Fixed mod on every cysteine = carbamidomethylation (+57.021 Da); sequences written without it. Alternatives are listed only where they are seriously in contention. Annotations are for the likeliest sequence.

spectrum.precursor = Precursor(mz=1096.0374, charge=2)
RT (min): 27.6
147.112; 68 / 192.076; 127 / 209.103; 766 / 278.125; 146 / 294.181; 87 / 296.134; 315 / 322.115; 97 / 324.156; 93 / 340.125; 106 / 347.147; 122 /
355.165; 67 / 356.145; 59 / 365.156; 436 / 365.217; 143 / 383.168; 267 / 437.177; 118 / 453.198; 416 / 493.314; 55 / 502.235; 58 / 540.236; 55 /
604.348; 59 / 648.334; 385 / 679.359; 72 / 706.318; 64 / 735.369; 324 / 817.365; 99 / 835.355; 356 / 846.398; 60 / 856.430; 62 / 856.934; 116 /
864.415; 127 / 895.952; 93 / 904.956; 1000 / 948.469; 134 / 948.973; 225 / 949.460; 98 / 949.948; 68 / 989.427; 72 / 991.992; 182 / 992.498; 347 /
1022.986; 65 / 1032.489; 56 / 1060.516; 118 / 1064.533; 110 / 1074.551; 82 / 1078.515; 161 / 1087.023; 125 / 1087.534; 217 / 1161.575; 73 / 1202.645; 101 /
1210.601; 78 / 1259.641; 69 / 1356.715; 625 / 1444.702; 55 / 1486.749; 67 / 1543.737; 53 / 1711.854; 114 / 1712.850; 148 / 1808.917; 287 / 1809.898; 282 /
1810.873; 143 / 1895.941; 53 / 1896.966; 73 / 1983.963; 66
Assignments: 147.112 -> y1 | 209.103 -> b2 | 278.125 -> b3-18 | 294.181 -> y2 | 296.134 -> b3 | 324.156 -> PPE internal | 356.145 -> PEE internal | 365.156 -> b4-18 | 365.217 -> y3 | 383.168 -> b4 | 453.198 -> PPEE internal | 493.314 -> PGPLK internal | 648.334 -> y6 | 706.318 -> b7 | 735.369 -> y7 | 835.355 -> b8 | 846.398 -> y8-18 | 856.430 -> y16(2+) | 856.934 -> y16(2+)+i | 864.415 -> y8 | 895.952 -> y17-18(2+) | 904.956 -> y17(2+) | 948.469 -> y18(2+) | 948.973 -> y18(2+)+i | 949.460 -> b19(2+) | 989.427 -> b10 | 991.992 -> y19(2+) | 992.498 -> y9 | 1022.986 -> b20(2+) | 1060.516 -> y20(2+) | 1087.023 -> parent-18(2+) | 1087.534 -> parent-17(2+) | 1202.645 -> y11 | 1259.641 -> y12 | 1356.715 -> y13 | 1543.737 -> b15 | 1711.854 -> y16 | 1712.850 -> y16+i | 1808.917 -> y17 | 1895.941 -> y18
Suggested sequence: AHSSPPEEPGPLKESPGEAFK
Assignment confidence: 99%
PTMs: none
Theoretical neutral mass: 2190.0593 Da
Precursor error: +0.4 ppm
Explained intensity: 79%
Bonds covered: 16 of 20
Precursor neutral mass: 2190.060 Da
Order not shown by the fragments: P6-E7, P11-L12, P16-E18

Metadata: The sample: run type: standard. Frag. method: HCD. Source: synthetic peptides.